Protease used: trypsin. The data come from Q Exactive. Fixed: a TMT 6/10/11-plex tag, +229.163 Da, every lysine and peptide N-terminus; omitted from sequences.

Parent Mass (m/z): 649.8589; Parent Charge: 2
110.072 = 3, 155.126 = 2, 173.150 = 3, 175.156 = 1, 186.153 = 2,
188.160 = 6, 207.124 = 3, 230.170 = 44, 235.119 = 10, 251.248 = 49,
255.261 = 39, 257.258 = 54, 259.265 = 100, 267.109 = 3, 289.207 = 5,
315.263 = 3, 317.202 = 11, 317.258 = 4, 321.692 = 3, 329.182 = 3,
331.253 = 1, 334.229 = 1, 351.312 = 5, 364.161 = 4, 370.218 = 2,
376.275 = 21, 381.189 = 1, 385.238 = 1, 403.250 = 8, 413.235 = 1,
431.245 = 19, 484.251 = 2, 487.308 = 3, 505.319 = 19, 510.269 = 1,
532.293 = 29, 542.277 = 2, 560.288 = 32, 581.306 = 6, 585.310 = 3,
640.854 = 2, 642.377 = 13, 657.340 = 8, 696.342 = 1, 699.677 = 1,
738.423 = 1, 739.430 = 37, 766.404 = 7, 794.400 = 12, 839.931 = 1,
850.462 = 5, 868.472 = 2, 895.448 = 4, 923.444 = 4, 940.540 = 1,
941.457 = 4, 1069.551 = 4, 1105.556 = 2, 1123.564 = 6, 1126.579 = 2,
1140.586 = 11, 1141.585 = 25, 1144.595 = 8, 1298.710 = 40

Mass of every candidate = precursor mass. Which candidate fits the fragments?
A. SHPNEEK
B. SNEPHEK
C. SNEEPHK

SNEPHEK, option B.

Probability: 0.99
Peak assignments: 110.072: imm. H | 230.170: whole tag | 289.207: a1 | 317.202: b1 | 364.161: internal EPH | 370.218: y4^2+ | 376.275: y1 | 403.250: a2 | 413.235: b2-H2O | 431.245: b2 | 487.308: y2-H2O | 505.319: y2 | 532.293: a3 | 542.277: b3-H2O | 560.288: b3 | 640.854: precursor-H2O^2+ | 642.377: y3 | 657.340: b4 | 739.430: y4 | 766.404: a5 | 794.400: b5 | 850.462: y5-H2O | 868.472: y5 | 895.448: a6 | 923.444: b6 | 1298.710: precursor